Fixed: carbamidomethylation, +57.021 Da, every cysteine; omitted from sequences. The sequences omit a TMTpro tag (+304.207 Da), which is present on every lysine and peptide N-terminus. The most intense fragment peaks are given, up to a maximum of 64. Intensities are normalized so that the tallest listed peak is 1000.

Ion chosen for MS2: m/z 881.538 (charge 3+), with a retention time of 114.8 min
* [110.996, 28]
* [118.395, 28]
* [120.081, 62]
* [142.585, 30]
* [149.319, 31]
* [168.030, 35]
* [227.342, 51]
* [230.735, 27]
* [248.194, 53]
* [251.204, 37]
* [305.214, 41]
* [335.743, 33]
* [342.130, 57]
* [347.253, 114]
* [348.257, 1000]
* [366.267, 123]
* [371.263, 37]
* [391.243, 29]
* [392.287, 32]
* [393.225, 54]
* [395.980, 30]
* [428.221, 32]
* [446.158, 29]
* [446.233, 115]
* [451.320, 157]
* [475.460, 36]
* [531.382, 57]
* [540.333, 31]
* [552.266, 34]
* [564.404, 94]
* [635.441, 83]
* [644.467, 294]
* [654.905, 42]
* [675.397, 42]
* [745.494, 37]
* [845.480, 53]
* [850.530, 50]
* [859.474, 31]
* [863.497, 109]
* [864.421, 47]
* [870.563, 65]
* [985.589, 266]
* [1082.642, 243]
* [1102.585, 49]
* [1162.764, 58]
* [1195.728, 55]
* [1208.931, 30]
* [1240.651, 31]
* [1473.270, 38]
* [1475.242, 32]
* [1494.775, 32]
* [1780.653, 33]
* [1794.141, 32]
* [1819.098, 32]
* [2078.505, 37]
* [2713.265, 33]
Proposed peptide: LLLPEDPLISGLLNSQALK - almost certain, 99%
Mods: only the fixed ones | Chemical formula: C109[13C]14H210N24[15N]4O34 | Monoisotopic mass: 2641.5915 Da | Share of listed intensity explained: 35% | Protein: Fatty acid synthase (Fasn, P12785) | Residues: 1202-1220 | Organism: Rattus norvegicus | Neutral mass: 2641.592 Da
What each peak is: b3 = 644.467, b6 = 985.589, b7 = 1082.642, y1 = 451.320, y2 = 564.404, y3 = 635.441, b5 = 870.563, b2 = 531.382, int. PED = 342.130, b8 = 1195.728, y5 = 850.530, intact tag = 305.214, y4-H2O = 745.494, int. PEDPL = 552.266

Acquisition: The sample derives from Rattus norvegicus. Conditions of this sample: material: hippocampus; time: aged (70 weeks old at start); tmt mix: ethanol gavage and water gavage rats; fraction: 5. The digest was prepared with trypsin. Instrument: Q Exactive HF.